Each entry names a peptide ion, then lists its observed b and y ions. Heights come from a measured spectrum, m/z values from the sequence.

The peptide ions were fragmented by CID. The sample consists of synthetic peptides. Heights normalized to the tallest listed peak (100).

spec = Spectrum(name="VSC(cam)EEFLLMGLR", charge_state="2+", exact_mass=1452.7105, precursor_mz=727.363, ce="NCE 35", peaks=[(288.203, 8, "y2"), (345.224, 69, "y3"), (347.138, 2, "b3"), (476.181, 100, "b4"), (476.265, 100, "y4"), (554.297, 1, "y9^2"), (589.349, 82, "y5"), (605.224, 16, "b5"), (634.312, 92, "y10^2"), (677.828, 17, "y11^2"), (702.433, 37, "y6"), (752.292, 12, "b6"), (849.502, 53, "y7"), (865.376, 42, "b7"), (978.460, 88, "b8"), (978.544, 88, "y8"), (1107.587, 24, "y9"), (1109.501, 56, "b9"), (1166.522, 13, "b10"), (1267.617, 7, "y10"), (1279.606, 15, "b11"), (1354.649, 2, "y11")])

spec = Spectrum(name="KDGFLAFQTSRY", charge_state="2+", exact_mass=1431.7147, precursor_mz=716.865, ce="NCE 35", peaks=[(244.129, 7, "b2"), (301.151, 4, "b3"), (338.182, 4, "y2"), (390.208, 1, "b7^2"), (401.198, 3, "y6^2"), (425.214, 5, "y3"), (448.219, 3, "b4"), (454.237, 2, "b8^2"), (493.259, 2, "y8^2"), (526.262, 18, "y4"), (548.277, 2, "b10^2"), (561.303, 18, "b5"), (595.304, 5, "y10^2"), (626.328, 100, "b11^2"), (632.340, 20, "b6"), (654.321, 27, "y5"), (779.409, 11, "b7"), (801.389, 50, "y6"), (872.426, 67, "y7"), (907.467, 8, "b8"), (985.510, 45, "y8"), (1008.515, 6, "b9"), (1095.547, 2, "b10"), (1132.579, 6, "y9"), (1189.600, 36, "y10"), (1251.648, 3, "b11"), (1304.627, 36, "y11")])

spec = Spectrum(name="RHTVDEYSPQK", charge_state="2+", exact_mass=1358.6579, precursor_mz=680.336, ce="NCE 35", peaks=[(275.171, 3, "y2"), (294.167, 4, "b2"), (369.680, 1, "b6^2"), (372.224, 54, "y3"), (395.215, 2, "b3"), (433.698, 1, "y7^2"), (459.256, 16, "y4"), (494.283, 13, "b4"), (494.728, 13, "b8^2"), (543.254, 8, "b9^2"), (602.286, 8, "y10^2"), (607.283, 13, "b10^2"), (609.310, 100, "b5"), (622.320, 31, "y5"), (738.353, 40, "b6"), (751.362, 57, "y6"), (866.389, 9, "y7"), (901.416, 38, "b7"), (965.457, 2, "y8"), (988.448, 93, "b8"), (1066.505, 5, "y9"), (1085.501, 2, "b9"), (1203.564, 15, "y10"), (1213.560, 26, "b10")])

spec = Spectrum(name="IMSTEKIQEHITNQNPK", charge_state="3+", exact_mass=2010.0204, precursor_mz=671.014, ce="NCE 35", peaks=[(244.166, 4, "y2"), (245.132, 5, "b2"), (332.164, 1, "b3"), (351.182, 1, "y6^2"), (358.208, 2, "y3"), (402.220, 1, "b7^2"), (407.725, 1, "y7^2"), (433.212, 1, "b4"), (466.250, 1, "b8^2"), (476.254, 5, "y8^2"), (486.267, 3, "y4"), (530.771, 1, "b9^2"), (562.254, 1, "b5"), (599.300, 13, "b10^2"), (600.310, 9, "y5"), (655.842, 13, "b11^2"), (661.347, 10, "y11^2"), (690.349, 1, "b6"), (701.358, 23, "y6"), (706.366, 2, "b12^2"), (725.394, 9, "y12^2"), (763.388, 11, "b13^2"), (789.915, 6, "y13^2"), (803.433, 1, "b7"), (814.442, 19, "y7"), (827.417, 2, "b14^2"), (840.439, 13, "y14^2"), (883.955, 100, "y15^2"), (884.438, 100, "b15^2"), (931.492, 2, "b8"), (932.965, 1, "b16^2"), (949.475, 14, "y16^2"), (951.501, 2, "y8"), (1060.534, 3, "b9"), (1080.543, 1, "y9"), (1197.593, 1, "b10"), (1208.602, 1, "y10"), (1310.677, 1, "b11"), (1321.686, 1, "y11"), (1411.725, 1, "b12"), (1525.768, 1, "b13"), (1578.823, 1, "y13")])

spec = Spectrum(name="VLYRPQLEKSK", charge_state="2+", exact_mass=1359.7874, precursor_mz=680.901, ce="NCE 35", peaks=[(213.160, 2, "b2"), (234.145, 19, "y2"), (315.192, 1, "b5^2"), (362.240, 13, "y3"), (376.223, 1, "b3"), (379.221, 1, "b6^2"), (415.243, 1, "y7^2"), (435.763, 1, "b7^2"), (491.282, 7, "y4"), (493.293, 1, "y8^2"), (500.285, 4, "b8^2"), (532.324, 24, "b4"), (564.332, 4, "b9^2"), (574.825, 11, "y9^2"), (604.366, 5, "y5"), (607.848, 99, "b10^2"), (629.377, 2, "b5"), (631.367, 12, "y10^2"), (732.425, 1, "y6"), (757.436, 12, "b6"), (829.478, 20, "y7"), (870.520, 29, "b7"), (985.579, 3, "y8"), (999.562, 100, "b8"), (1127.657, 89, "b9"), (1148.642, 9, "y9"), (1214.689, 14, "b10"), (1261.726, 1, "y10")])

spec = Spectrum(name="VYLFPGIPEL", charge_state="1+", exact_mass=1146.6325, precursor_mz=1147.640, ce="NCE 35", peaks=[(358.197, 6, "y3"), (376.223, 1, "b3"), (471.281, 2, "y4"), (523.292, 4, "b4"), (528.303, 3, "y5"), (620.344, 1, "b5"), (625.356, 29, "y6"), (677.366, 7, "b6"), (772.424, 15, "y7"), (790.450, 100, "b7"), (885.508, 4, "y8"), (887.503, 2, "b8"), (1016.545, 36, "b9")])

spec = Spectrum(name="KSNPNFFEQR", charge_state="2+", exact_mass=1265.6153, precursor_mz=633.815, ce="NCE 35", peaks=[(216.134, 4, "b2"), (271.140, 1, "b5^2"), (303.178, 43, "y2"), (330.177, 7, "b3"), (344.674, 1, "b6^2"), (418.208, 1, "b7^2"), (420.704, 1, "y6^2"), (427.230, 1, "b4"), (432.220, 9, "y3"), (469.230, 24, "y7^2"), (526.251, 10, "y8^2"), (541.273, 3, "b5"), (546.759, 1, "b9^2"), (569.767, 2, "y9^2"), (579.289, 21, "y4"), (688.341, 4, "b6"), (726.357, 16, "y5"), (835.410, 3, "b7"), (840.400, 9, "y6"), (937.453, 100, "y7"), (964.452, 36, "b8"), (1051.496, 36, "y8"), (1092.511, 4, "b9"), (1138.528, 65, "y9")])

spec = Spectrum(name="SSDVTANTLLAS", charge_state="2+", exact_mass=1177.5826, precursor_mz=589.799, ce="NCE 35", peaks=[(175.071, 3, "b2"), (177.087, 1, "y2"), (290.098, 36, "b3"), (290.171, 36, "y3"), (389.167, 52, "b4"), (403.255, 6, "y4"), (490.214, 27, "b5"), (504.303, 13, "y5"), (561.251, 34, "b6"), (618.346, 22, "y6"), (675.294, 12, "b7"), (689.383, 37, "y7"), (776.342, 6, "b8"), (790.430, 100, "y8"), (889.426, 39, "b9"), (889.499, 39, "y9"), (1002.510, 15, "b10"), (1004.526, 20, "y10"), (1073.547, 1, "b11"), (1091.558, 1, "y11")])

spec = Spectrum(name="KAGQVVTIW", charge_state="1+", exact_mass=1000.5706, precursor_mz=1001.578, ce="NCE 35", peaks=[(318.181, 1, "y2"), (385.219, 2, "b4"), (419.229, 1, "y3"), (484.288, 8, "b5"), (518.297, 1, "y4"), (583.356, 25, "b6"), (617.366, 1, "y5"), (684.404, 14, "b7"), (745.424, 1, "y6"), (797.488, 100, "b8"), (802.446, 1, "y7"), (873.483, 1, "y8")])

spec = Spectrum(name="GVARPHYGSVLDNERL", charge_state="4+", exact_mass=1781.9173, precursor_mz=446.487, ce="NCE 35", peaks=[(132.102, 1, "y1"), (157.097, 1, "b2"), (206.787, 1, "b6^3"), (209.126, 1, "y3^2"), (228.134, 1, "b3"), (241.148, 1, "b5^2"), (261.142, 1, "b7^3"), (266.148, 9, "y4^2"), (288.203, 9, "y2"), (309.159, 1, "b9^3"), (309.677, 1, "b6^2"), (323.661, 17, "y5^2"), (342.182, 1, "b10^3"), (379.877, 35, "b11^3"), (380.203, 35, "y6^2"), (384.235, 1, "b4"), (391.209, 1, "b7^2"), (417.246, 11, "y3"), (418.219, 35, "b12^3"), (419.720, 3, "b8^2"), (434.886, 5, "y11^3"), (456.234, 2, "b13^3"), (463.236, 4, "b9^2"), (467.237, 1, "y12^3"), (481.288, 1, "b5"), (499.248, 7, "b14^3"), (512.770, 100, "b10^2"), (519.271, 2, "y13^3"), (531.289, 21, "y4"), (542.950, 2, "y14^3"), (551.281, 12, "b15^3"), (569.312, 58, "b11^2"), (583.296, 2, "y10^2"), (618.347, 1, "b6"), (626.825, 32, "b12^2"), (646.315, 25, "y5"), (683.847, 1, "b13^2"), (700.352, 1, "y12^2"), (759.400, 1, "y6"), (778.402, 1, "y13^2"), (781.410, 1, "b7")])

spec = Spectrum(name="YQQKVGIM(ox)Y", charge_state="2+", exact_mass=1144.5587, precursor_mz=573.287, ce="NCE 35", peaks=[(182.081, 6, "y1"), (292.129, 51, "b2"), (324.179, 1, "b5^2"), (329.117, 22, "y2"), (409.232, 1, "b7^2"), (420.188, 13, "b3"), (427.726, 2, "y7^2"), (442.201, 7, "y3"), (482.750, 46, "b8^2"), (491.755, 13, "y8^2"), (499.222, 15, "y4"), (548.283, 11, "b4"), (598.291, 18, "y5"), (647.351, 21, "b5"), (704.373, 8, "b6"), (726.385, 30, "y6"), (817.457, 24, "b7"), (854.444, 100, "y7"), (964.492, 7, "b8"), (982.503, 1, "y8")])

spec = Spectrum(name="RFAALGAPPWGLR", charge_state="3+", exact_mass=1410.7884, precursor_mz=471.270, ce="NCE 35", peaks=[(173.116, 1, "y3^2"), (175.119, 1, "y1"), (188.111, 1, "b3^2"), (266.156, 1, "y4^2"), (280.171, 1, "b5^2"), (288.203, 1, "y2"), (304.177, 1, "b2"), (308.682, 4, "b6^2"), (344.200, 40, "b7^2"), (345.224, 3, "y3"), (363.208, 100, "y6^2"), (375.214, 1, "b3"), (392.727, 11, "b8^2"), (398.727, 4, "y7^2"), (427.238, 6, "y8^2"), (441.253, 2, "b9^2"), (446.251, 5, "b4"), (483.780, 1, "y9^2"), (519.298, 1, "y10^2"), (531.304, 1, "y4"), (534.293, 2, "b10^2"), (559.335, 4, "b5"), (562.804, 1, "b11^2"), (616.357, 11, "b6"), (619.346, 1, "b12^2"), (628.351, 13, "y12^2"), (628.357, 13, "y5"), (687.394, 55, "b7"), (725.409, 33, "y6"), (784.446, 1, "b8"), (796.446, 1, "y7"), (853.468, 1, "y8"), (966.552, 1, "y9"), (1037.589, 1, "y10")])

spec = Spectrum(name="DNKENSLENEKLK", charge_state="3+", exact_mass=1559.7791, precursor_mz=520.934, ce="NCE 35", peaks=[(147.113, 1, "y1"), (194.650, 3, "y3^2"), (230.077, 9, "b2"), (244.111, 5, "b4^2"), (259.171, 1, "y4^2"), (260.197, 11, "y2"), (301.132, 3, "b5^2"), (316.192, 17, "y5^2"), (344.648, 8, "b6^2"), (358.172, 4, "b3"), (380.714, 12, "y6^2"), (388.292, 19, "y3"), (401.190, 4, "b7^2"), (437.256, 16, "y7^2"), (465.712, 14, "b8^2"), (480.772, 21, "y8^2"), (487.215, 14, "b4"), (522.733, 1, "b9^2"), (537.793, 11, "y9^2"), (587.255, 8, "b10^2"), (601.258, 15, "b5"), (602.314, 63, "y10^2"), (631.377, 81, "y5"), (651.302, 19, "b11^2"), (666.362, 67, "y11^2"), (688.290, 48, "b6"), (707.844, 35, "b12^2"), (723.383, 24, "y12^2"), (760.420, 100, "y6"), (801.374, 14, "b7"), (873.504, 8, "y7"), (930.416, 7, "b8"), (960.536, 2, "y8"), (1044.459, 1, "b9"), (1074.579, 1, "y9"), (1173.502, 2, "b10"), (1203.622, 1, "y10"), (1301.597, 1, "b11")])